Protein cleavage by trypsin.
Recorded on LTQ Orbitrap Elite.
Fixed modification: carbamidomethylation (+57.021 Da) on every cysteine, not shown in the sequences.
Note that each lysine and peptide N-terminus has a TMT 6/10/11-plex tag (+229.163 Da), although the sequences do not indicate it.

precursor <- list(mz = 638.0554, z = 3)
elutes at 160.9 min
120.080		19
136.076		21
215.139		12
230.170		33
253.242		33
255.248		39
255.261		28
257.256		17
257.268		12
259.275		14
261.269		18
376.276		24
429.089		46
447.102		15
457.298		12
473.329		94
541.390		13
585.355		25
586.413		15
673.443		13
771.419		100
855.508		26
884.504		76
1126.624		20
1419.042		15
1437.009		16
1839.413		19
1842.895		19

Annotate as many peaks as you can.
376.276 [y1 +K], 473.329 [y2 +P], 586.413 [y3 +L], 673.443 [y4 +S], 457.298 [b2 +NL], 585.355 [b3 +Q], 771.419 [b5 +EG], 884.504 [b6 +L], 1126.624 [b8 +LE], 230.170 [cleaved tag]

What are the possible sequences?
NLQEGLLELSLPK (confident)

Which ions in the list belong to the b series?
b2, b3, b5, b6 and b8.

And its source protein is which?
Angiotensinogen (A0A3Q2EFZ1), residues 360 to 372.

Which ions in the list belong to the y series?
y1, y2, y3 and y4.

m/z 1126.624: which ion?
Ion b8 is the peak at m/z 1126.624: the first 8 residues (NLQEGLLE), charge 1+.